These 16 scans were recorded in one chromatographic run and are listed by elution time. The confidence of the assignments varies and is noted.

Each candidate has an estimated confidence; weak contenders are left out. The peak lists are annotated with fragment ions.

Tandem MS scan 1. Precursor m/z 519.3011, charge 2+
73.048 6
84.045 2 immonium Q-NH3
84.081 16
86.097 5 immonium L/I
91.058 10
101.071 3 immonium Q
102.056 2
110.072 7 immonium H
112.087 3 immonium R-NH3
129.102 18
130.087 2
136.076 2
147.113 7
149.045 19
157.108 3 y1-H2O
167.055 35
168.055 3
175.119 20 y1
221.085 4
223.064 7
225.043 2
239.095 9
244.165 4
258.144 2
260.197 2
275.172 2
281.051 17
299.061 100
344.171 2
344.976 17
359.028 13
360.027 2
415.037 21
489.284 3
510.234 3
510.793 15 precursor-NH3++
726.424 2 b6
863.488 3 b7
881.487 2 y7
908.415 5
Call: RNTLQLHR (confidence 0.65) / RNKNHLQK (confidence 0.05)

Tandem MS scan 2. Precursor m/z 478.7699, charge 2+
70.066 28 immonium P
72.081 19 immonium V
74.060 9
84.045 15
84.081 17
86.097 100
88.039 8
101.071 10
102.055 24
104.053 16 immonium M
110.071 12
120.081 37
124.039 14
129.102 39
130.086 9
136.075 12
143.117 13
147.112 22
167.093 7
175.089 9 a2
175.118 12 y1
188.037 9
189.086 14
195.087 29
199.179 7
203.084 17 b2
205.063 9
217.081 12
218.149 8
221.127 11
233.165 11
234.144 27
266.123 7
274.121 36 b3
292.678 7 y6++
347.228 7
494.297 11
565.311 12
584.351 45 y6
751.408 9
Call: MAAVPVAAAR (confidence 0.90)
Precursor mass error: -2.2 ppm | Intensity explained: 26% | From protein: Cell cycle regulator of non-homologous end joining (CYREN, Q9BWK5) | Protein positions: 37-46 | Taxon: Homo sapiens

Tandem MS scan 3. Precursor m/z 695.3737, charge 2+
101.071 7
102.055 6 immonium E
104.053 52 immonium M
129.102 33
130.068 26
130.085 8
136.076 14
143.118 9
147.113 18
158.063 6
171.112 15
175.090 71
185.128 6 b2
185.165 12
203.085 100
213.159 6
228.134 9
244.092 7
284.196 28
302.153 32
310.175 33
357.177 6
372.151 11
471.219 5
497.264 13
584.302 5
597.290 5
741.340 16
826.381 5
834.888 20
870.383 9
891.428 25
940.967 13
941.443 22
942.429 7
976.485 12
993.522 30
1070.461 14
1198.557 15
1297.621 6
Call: ALLEMAEEKTVR (confidence 0.50)
Looks chimeric with: MAVLNEQVKEAEGSSAEYK, charge 3, m/z 695.01; its peaks: y1 147.113, b2 203.085, b3 302.153, y2 310.175, y5 597.290, y7 741.340, y8 870.383, y10 1070.461, y11 1198.557, y12 1297.621

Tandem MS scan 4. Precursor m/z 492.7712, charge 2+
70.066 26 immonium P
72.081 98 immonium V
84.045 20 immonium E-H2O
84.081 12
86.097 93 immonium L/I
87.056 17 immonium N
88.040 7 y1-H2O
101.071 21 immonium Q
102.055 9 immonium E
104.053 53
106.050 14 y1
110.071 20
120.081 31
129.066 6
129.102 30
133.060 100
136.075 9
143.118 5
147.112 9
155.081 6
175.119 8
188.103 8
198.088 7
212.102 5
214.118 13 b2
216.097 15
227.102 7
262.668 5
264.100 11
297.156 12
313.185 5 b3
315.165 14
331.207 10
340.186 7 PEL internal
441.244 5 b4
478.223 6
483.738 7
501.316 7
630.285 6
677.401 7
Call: VNVQPELVS (confidence 0.95)
Precursor mass error: -0.9 ppm | Intensity explained: 45% | From protein: Geranylgeranyl transferase type-2 subunit beta (RABGGTB, P53611) | Protein positions: 323-331 | Taxon: Homo sapiens

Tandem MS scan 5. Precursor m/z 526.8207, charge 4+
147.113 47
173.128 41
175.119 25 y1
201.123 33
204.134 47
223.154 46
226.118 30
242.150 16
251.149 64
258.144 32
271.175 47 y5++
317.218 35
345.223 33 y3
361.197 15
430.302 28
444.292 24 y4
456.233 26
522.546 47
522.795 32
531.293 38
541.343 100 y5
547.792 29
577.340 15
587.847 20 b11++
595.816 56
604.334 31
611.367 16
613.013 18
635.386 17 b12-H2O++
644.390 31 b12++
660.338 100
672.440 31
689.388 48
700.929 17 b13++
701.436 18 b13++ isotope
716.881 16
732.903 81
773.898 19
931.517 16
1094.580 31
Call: KLPIKGAEHLSLLYPVAVR (confidence 0.90)
Precursor mass error: -1.5 ppm | Intensity explained: 23% | From protein: SH2 domain-containing adapter protein B (SHB, Q15464) | Protein positions: 489-507 | Taxon: Homo sapiens

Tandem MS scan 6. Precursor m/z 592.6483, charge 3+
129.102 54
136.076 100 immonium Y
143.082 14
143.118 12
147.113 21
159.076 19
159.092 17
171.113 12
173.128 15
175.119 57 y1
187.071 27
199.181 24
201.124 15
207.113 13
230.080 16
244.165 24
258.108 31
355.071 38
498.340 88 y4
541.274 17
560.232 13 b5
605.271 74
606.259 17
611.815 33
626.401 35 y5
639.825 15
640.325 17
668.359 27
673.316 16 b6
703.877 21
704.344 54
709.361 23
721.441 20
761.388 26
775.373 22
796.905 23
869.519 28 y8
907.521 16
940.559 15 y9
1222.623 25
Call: STQQDIYAGSVQPILR (confidence 0.90)
Precursor mass error: +1.0 ppm | Intensity explained: 31% | From protein: Kinesin-like protein KIF22 (KIF22, Q14807) | Protein positions: 98-113 | Taxon: Homo sapiens
Looks chimeric with: RM[Oxidation]ATEVAADALGEEWKGYVVR, charge 4, m/z 592.55; its peaks: b5 605.271, b6 704.344, y6 721.441, b7 775.373, y7 907.521, y10 1222.623

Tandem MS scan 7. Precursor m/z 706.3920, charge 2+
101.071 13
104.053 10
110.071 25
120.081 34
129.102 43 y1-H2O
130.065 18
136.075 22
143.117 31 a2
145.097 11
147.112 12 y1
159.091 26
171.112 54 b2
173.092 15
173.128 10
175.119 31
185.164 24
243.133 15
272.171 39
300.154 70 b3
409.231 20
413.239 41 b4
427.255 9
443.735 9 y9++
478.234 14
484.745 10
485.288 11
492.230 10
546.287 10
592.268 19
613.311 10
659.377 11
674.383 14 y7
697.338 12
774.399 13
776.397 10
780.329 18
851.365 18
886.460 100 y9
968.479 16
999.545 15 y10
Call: AVELLPDGTANLAK (confidence 0.90)
Precursor mass error: -1.7 ppm | Intensity explained: 43% | From protein: Coiled-coil domain-containing protein 22 (CCDC22, O60826) | Protein positions: 389-402 | Taxon: Homo sapiens

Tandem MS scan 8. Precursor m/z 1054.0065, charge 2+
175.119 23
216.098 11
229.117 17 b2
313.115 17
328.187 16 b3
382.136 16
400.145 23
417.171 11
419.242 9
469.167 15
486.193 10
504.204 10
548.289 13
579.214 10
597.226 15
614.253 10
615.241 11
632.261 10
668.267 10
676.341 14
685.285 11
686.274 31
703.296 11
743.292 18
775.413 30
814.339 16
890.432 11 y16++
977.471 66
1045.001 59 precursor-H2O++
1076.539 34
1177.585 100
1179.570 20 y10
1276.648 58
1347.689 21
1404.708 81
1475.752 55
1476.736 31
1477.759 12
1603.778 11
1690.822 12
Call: VEVITGEEAESNVLQMQCK (confidence 0.60)

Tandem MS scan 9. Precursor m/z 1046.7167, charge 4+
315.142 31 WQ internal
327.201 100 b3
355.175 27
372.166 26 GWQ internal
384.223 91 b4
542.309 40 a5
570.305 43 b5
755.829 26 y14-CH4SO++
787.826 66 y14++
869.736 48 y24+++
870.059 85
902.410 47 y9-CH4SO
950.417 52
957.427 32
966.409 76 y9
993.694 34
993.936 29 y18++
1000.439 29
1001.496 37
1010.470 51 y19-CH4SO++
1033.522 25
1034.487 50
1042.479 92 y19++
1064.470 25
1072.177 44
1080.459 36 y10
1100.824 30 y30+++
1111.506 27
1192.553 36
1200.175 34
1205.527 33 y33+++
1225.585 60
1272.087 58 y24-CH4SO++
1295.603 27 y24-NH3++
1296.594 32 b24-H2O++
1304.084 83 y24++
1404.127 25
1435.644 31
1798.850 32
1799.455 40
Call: NVLGWQDANSTEFDPTTSHPVVVDMPEHNPGQM[Oxidation]GGTM[Oxidation]R (confidence 0.40) / NVLGWQDANSTEFDPTTSHPVVVDM[Oxidation]PEHNPGQM[Oxidation]GGTMR (confidence 0.35) / NVLGWQDANSTEFDPTTSHPVVVDM[Oxidation]PEHNPGQMGGTM[Oxidation]R (confidence 0.15)
From protein: CTP synthase 1 (CTPS1, P17812) | Protein positions: 412-449 | Taxon: Homo sapiens

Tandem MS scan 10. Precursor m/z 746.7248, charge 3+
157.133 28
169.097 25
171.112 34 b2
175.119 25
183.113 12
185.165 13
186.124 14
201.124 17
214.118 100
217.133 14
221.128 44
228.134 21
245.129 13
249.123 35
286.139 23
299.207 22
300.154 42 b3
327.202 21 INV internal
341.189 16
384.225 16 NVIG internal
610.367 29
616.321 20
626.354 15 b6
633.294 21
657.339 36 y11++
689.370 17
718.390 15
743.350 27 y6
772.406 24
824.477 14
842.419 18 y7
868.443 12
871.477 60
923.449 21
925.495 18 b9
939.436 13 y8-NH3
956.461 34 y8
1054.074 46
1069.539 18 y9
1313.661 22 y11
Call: LGEINVIGEPFLNVNCEHIK (confidence 0.90)
Precursor mass error: +0.5 ppm | Intensity explained: 31% | From protein: DNA replication licensing factor MCM4 (MCM4, P33991) | Protein positions: 197-216 | Taxon: Homo sapiens

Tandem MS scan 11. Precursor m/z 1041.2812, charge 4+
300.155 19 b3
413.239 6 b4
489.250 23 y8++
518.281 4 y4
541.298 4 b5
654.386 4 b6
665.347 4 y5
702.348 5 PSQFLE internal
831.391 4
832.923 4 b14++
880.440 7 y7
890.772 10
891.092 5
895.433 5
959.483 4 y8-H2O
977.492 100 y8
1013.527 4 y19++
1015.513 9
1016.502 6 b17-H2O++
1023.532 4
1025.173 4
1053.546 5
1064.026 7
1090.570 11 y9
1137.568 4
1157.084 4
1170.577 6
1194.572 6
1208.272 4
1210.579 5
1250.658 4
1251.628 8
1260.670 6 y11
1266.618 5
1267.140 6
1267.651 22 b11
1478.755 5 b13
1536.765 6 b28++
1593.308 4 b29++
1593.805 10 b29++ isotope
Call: GEILQIVNREDPNWWQASHVKEGGSAGLIPSQFLEEK (confidence 0.90)
Precursor mass error: +0.9 ppm | Intensity explained: 71% | From protein: Protein PALS2 (PALS2, Q9NZW5) | Protein positions: 246-282 | Taxon: Homo sapiens

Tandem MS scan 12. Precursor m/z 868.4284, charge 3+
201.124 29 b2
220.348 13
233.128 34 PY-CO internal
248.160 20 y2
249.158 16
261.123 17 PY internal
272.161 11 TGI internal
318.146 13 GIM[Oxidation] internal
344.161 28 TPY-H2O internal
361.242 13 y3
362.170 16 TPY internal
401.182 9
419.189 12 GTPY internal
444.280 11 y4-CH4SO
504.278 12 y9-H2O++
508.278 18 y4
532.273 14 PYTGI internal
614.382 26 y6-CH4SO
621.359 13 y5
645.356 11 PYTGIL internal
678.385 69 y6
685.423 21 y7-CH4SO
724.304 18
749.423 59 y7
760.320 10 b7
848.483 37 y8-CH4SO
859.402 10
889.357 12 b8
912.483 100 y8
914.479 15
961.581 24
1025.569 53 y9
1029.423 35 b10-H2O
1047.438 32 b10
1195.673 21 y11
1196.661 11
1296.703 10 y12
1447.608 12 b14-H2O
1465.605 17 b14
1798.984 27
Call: TVDGMQQEGTPYTGILYAGIM[Oxidation]LTK (confidence 0.99)
Precursor mass error: -1.0 ppm | Intensity explained: 85% | From protein: Trifunctional purine biosynthetic protein adenosine-3 (GART, P22102) | Protein positions: 258-281 | Taxon: Homo sapiens

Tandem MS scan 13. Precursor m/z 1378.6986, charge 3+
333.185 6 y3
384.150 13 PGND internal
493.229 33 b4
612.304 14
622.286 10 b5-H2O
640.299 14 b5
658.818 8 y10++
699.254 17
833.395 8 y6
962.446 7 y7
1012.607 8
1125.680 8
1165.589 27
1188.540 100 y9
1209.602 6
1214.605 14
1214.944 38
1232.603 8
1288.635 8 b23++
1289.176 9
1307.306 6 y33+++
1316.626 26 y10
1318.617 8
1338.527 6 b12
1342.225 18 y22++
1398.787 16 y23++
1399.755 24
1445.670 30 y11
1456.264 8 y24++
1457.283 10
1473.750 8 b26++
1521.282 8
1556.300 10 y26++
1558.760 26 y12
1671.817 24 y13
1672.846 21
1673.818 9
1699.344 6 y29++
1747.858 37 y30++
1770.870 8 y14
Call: TLYDFPGNDAEDLPFKKGEILVIIEKPEEQWWSAR (confidence 0.90)
Precursor mass error: -1.1 ppm | Intensity explained: 66% | From protein: Crk-like protein (CRKL, P46109) | Protein positions: 130-164 | Taxon: Homo sapiens

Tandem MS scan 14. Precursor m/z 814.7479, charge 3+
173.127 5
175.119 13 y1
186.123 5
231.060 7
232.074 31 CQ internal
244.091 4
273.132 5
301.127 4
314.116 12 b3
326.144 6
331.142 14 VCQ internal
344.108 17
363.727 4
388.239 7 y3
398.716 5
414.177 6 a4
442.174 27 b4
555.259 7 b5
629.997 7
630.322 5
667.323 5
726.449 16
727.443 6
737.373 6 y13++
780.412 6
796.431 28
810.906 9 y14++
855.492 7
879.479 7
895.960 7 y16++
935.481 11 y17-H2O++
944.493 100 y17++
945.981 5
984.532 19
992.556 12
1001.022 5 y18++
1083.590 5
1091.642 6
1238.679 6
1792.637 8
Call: [Gln->pyro-Glu]-QVCQLPGLFSYAQHIASIDGRR (confidence 0.90)
Precursor mass error: -2.3 ppm | Intensity explained: 55% | From protein: Mitochondrial carrier homolog 2 (MTCH2, Q9Y6C9) | Protein positions: 47-68 | Taxon: Homo sapiens

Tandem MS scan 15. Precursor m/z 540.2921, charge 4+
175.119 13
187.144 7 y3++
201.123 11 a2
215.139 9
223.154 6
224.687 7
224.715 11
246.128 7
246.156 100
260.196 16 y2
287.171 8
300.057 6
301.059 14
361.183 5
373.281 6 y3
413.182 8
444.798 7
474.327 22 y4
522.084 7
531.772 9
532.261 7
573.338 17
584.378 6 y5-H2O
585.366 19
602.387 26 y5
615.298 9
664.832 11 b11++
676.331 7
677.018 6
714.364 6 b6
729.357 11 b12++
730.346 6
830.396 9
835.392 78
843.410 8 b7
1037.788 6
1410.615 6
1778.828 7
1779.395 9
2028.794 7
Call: LDDKELEKLEDEVQTLLK (confidence 0.90)
Precursor mass error: -1.1 ppm | Intensity explained: 24% | From protein: HAUS augmin-like complex subunit 3 (HAUS3, Q68CZ6) | Protein positions: 94-111 | Taxon: Homo sapiens

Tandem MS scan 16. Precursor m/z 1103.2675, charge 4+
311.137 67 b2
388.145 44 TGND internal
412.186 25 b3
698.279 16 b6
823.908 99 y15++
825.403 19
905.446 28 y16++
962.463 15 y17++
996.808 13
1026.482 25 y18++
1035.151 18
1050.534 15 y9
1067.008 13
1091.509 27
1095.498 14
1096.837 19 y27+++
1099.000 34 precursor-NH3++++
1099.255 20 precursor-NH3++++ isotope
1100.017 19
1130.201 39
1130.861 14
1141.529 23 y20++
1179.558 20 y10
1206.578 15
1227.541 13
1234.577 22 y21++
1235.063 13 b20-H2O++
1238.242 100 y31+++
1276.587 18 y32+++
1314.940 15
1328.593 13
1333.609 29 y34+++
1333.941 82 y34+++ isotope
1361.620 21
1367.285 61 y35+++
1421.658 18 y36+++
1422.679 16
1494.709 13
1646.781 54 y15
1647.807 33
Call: FYTGNDPLDVWDRYISWTEQNYPQGGKESNMSTLLER (confidence 0.90)
Precursor mass error: +1.7 ppm | Intensity explained: 73% | From protein: Mitotic checkpoint serine/threonine-protein kinase BUB1 beta (BUB1B, O60566) | Protein positions: 68-104 | Taxon: Homo sapiens

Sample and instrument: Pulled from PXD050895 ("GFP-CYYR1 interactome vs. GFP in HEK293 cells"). Organism: Homo sapiens. The peptides result from digestion with trypsin. Instrument: Q Exactive HF-X; fragmentation: HCD.